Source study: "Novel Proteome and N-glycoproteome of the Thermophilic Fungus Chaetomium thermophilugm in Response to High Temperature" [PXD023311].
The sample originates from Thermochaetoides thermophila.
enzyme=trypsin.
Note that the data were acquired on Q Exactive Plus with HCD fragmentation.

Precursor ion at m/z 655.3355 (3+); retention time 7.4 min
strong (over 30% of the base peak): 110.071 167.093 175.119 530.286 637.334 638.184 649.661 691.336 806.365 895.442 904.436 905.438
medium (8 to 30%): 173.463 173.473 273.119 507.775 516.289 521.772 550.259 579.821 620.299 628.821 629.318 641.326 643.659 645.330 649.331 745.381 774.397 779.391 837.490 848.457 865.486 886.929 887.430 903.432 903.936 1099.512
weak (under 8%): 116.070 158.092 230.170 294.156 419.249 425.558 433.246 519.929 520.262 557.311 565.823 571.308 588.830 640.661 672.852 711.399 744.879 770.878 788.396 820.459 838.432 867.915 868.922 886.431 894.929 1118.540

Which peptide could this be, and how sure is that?
[TMT6plex]-GTRPSHH[Carbamidomethyl]VDASGSVDR (fairly confident, 90%)

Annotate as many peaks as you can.
mz,ion
175.119,y1
620.299,y6
691.336,y7
806.365,y8
905.438,y9
1099.512,y10
550.259,y10^2
865.486,b6
433.246,b6^2
530.286,b7^2
579.821,b8^2
637.334,b9^2
672.852,b10^2
744.879,b12^2
788.396,b13^2
895.442,b15^2
158.092,y1-NH3
273.119,y2-NH3
711.399,b5-NH3
848.457,b6-NH3
521.772,b7-NH3^2
571.308,b8-NH3^2
628.821,b9-NH3^2
779.391,b13-H2O^2
886.431,b15-H2O^2
886.929,b15-NH3^2
837.490,a6
649.331,p-H2O^3
649.661,p-NH3^3
294.156,internal-H[Carbamidomethyl]V
110.071,imm H
230.170,cleaved tag
629.318,b9-NH3^2 13C
745.381,b12^2 13C
887.430,b15-NH3^2 13C

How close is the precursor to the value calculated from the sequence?
The calculated value is m/z 655.3347, and the resulting error is +1.2 ppm.